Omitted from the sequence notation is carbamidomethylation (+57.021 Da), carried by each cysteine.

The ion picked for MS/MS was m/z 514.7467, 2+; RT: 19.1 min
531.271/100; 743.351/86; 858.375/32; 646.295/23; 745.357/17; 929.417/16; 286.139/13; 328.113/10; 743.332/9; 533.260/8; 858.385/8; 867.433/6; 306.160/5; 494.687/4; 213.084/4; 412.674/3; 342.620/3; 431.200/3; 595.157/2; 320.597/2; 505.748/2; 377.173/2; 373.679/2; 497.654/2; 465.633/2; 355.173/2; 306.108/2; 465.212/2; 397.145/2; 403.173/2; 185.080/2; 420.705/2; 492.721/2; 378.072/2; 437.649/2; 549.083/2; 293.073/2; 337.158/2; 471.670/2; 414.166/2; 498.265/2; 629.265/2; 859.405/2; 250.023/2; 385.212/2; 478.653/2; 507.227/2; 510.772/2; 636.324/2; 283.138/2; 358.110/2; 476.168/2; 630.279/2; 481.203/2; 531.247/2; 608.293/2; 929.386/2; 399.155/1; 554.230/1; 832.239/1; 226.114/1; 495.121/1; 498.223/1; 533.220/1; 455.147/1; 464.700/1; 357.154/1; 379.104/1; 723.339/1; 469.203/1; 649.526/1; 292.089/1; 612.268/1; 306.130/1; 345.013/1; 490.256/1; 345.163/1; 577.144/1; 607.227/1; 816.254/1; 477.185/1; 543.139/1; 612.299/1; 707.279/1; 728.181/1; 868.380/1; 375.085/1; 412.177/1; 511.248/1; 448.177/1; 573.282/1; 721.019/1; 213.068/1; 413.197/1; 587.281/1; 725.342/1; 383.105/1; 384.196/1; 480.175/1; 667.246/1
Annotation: 306.160: y2; 531.271: y4; 646.295: y5; 743.351: y6; 858.375: y7; 929.417: y8; 465.212: y8++; 286.139: b3; 498.223: b5; 723.339: b7; 629.265: y5-NH3; 725.342: y6-H2O; 328.113: int(DPD); 399.155: int(ADPD)
Interpretation: VADPDPQMR (99%)
Theoretical neutral mass: 1027.4757 Da; Intensity explained: 62%; Bond coverage: 6 of 8; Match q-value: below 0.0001; From protein: Sensor protein DivL (divL, Q9RQQ9); Protein positions: 475-483; Neutral mass: 1027.479 Da

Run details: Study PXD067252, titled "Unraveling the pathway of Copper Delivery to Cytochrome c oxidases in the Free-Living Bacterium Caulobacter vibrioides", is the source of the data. Derived from Caulobacter vibrioides NA1000. Cleaved with trypsin. The measurements were made on timsTOF Pro.